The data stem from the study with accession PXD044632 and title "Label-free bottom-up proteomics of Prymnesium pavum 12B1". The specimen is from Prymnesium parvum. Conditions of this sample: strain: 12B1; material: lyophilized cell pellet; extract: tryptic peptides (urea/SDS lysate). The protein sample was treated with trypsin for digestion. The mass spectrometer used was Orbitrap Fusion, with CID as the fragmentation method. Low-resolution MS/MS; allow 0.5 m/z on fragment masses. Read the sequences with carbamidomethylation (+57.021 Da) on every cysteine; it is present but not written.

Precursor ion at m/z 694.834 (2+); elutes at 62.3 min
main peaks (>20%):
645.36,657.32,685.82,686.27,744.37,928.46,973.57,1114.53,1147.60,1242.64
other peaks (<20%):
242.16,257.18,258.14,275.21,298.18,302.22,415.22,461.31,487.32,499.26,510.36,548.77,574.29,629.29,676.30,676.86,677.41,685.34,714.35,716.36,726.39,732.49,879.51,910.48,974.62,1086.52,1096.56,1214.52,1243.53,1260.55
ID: (+27.99)-GRPGNFSPSWQK
Confidence: 0.90
Elemental formula: C62H89N19O18
Monoisotopic mass: 1387.6633 Da
Intensity explained: 78%
Bond coverage: 7 of 11
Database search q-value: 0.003
Protein: Uncharacterized protein (AB1Y20_022078, A0AB34JF42)
Position in protein: 120-131
Order not shown by the fragments: G1-R2, P3-N5, P8-S9
Fragment assignments: 275.21 -> y_2 +QK | 461.31 -> y_3 +W | 645.36 -> y_5 +PS | 732.49 -> y_6 +S | 879.51 -> y_7 +F | 1147.60 -> y_10 +PGN | 574.29 -> y_10++ | 242.16 -> b_2 +(+27.99)-GR | 510.36 -> b_5 +PGN | 657.32 -> b_6 +F | 744.37 -> b_7 +S | 928.46 -> b_9 +PS | 1114.53 -> b_10 +W | 1242.64 -> b_11 +Q | 257.18 -> y_2-H2O | 258.14 -> y_2-NH3 | 714.35 -> y_6-H2O | 726.39 -> b_7-H2O | 910.48 -> b_9-H2O | 1096.56 -> b_10-H2O | 629.29 -> a_6 | 716.36 -> a_7 | 1086.52 -> a_10 | 1214.52 -> a_11 | 686.27 -> prec-H2O++ | 1243.53 -> b_11 isotope